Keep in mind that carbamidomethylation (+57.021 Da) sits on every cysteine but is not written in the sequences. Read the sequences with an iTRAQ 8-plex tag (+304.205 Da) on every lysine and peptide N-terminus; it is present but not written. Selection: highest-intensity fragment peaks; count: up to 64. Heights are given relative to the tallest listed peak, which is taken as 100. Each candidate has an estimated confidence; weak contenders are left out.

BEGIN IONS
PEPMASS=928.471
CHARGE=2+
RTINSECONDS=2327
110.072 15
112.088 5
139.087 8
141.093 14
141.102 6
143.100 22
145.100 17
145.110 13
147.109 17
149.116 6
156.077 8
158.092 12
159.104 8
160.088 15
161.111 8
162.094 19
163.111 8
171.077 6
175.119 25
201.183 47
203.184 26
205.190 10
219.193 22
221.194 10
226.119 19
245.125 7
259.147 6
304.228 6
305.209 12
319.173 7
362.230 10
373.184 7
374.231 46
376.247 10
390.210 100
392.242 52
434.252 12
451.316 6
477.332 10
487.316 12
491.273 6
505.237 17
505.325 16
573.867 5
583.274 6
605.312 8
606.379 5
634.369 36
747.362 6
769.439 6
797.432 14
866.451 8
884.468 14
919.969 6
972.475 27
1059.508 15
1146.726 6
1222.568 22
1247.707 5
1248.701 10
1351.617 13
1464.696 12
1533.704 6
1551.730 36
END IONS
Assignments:
  175.119 y1 +R
  319.173 y3 +GS
  390.210 y4 +A
  505.237 y5 +D
  747.362 y7 +LE
  972.475 y9 +PQ
  1059.508 y10 +S
  1222.568 y11 +Y
  1351.617 y12 +E
  1464.696 y13 +I
  392.242 b1 +S
  505.325 b2 +I
  634.369 b3 +E
  797.432 b4 +Y
  884.468 b5 +S
  158.092 y1-NH3
  245.125 y2-NH3
  373.184 y4-NH3
  487.316 b2-H2O
  866.451 b5-H2O
  477.332 a2
  606.379 a3
  769.439 a4
  226.119 internal PQ
  583.274 internal PQLED
  112.088 immonium R-NH3
Proposed peptide: SIEYSPQLEDAGSR
How sure: very high, 99%
Alternative assignments: none found
Elemental formula: C72[13C]7H126N21[15N]O29
Intensity explained: 49%
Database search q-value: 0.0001
Observed mass: 1854.927 Da

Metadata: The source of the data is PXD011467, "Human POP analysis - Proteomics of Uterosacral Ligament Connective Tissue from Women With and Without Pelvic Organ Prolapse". Organism(s): Homo sapiens. The study looks for proteins that differ in uterosacral ligament connective tissue between women with pelvic organ prolapse and control women. Tissue from four prolapse patients and four controls was labelled with iTRAQ, and the labelled samples were pooled and analysed together; candidates were checked by western blot. The sample: material: uterosacral ligament connective tissue. For digestion, trypsin was used. Tandem mass spectra were obtained on Q Exactive.